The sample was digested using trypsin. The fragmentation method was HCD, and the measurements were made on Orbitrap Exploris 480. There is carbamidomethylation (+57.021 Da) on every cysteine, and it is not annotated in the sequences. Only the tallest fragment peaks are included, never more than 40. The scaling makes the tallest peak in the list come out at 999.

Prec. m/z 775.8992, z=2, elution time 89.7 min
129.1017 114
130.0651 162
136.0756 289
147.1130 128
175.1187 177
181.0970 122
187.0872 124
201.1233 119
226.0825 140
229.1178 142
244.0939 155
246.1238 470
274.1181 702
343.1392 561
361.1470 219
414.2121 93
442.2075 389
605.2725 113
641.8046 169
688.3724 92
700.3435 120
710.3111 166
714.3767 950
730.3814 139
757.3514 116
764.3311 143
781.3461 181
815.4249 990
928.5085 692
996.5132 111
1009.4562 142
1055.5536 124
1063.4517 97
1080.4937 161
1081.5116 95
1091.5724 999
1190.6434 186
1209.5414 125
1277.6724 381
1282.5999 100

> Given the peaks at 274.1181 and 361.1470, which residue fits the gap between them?
Measured gap 87.0289 versus residue mass 87.0320: a match to serine (S).

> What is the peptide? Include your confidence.
SWSVYLTPEQAAAK
Estimated confidence: almost certain
Also possible: none close

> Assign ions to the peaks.
129.1017 y1-H2O, 136.0756 imm. Y, 147.1130 y1, 201.1233 y2-NH3, 246.1238 a2, 274.1181 b2, 343.1392 b3-H2O, 361.1470 b3, 442.2075 b4-H2O, 605.2725 b5-H2O, 714.3767 y7, 815.4249 y8, 928.5085 y9, 1091.5724 y10, 1190.6434 y11, 1277.6724 y12

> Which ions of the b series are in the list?
b2 and b3.

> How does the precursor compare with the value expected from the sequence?
The error is +4.0 ppm, given a calculated m/z of 775.8961.

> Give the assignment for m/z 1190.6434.
The ion y11 accounts for m/z 1190.6434: the last 11 residues (VYLTPEQAAAK), charge 1+.